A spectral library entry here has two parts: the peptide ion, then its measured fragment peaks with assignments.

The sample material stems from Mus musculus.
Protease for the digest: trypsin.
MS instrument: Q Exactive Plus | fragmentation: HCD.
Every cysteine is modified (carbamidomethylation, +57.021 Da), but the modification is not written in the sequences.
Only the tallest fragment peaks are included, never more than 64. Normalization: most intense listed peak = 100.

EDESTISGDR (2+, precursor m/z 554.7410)
mass_to_charge = 84.045 | height = 31 | label = immonium E-H2O
mass_to_charge = 84.081 | height = 19
mass_to_charge = 86.097 | height = 19 | label = immonium L/I
mass_to_charge = 97.447 | height = 40
mass_to_charge = 102.055 | height = 45 | label = a1
mass_to_charge = 110.072 | height = 17
mass_to_charge = 126.055 | height = 10
mass_to_charge = 129.103 | height = 33
mass_to_charge = 130.050 | height = 13
mass_to_charge = 172.945 | height = 7
mass_to_charge = 175.119 | height = 57 | label = y1
mass_to_charge = 194.524 | height = 9
mass_to_charge = 199.071 | height = 20
mass_to_charge = 217.082 | height = 12 | label = a2
mass_to_charge = 227.067 | height = 43 | label = b2-H2O
mass_to_charge = 234.519 | height = 9
mass_to_charge = 235.647 | height = 9
mass_to_charge = 245.077 | height = 17 | label = b2
mass_to_charge = 266.123 | height = 12
mass_to_charge = 290.147 | height = 36 | label = y2
mass_to_charge = 347.166 | height = 12 | label = y3
mass_to_charge = 356.110 | height = 31 | label = b3-H2O
mass_to_charge = 394.778 | height = 8
mass_to_charge = 423.219 | height = 17
mass_to_charge = 434.200 | height = 100 | label = y4
mass_to_charge = 508.167 | height = 14
mass_to_charge = 521.349 | height = 9
mass_to_charge = 534.266 | height = 9
mass_to_charge = 547.283 | height = 43 | label = y5
mass_to_charge = 572.276 | height = 10
mass_to_charge = 589.303 | height = 13
mass_to_charge = 632.299 | height = 11
mass_to_charge = 647.769 | height = 9
mass_to_charge = 648.329 | height = 46 | label = y6
mass_to_charge = 651.938 | height = 10
mass_to_charge = 699.341 | height = 11
mass_to_charge = 735.362 | height = 50 | label = y7
mass_to_charge = 864.406 | height = 13 | label = y8
mass_to_charge = 974.527 | height = 9
Estimated confidence: 99%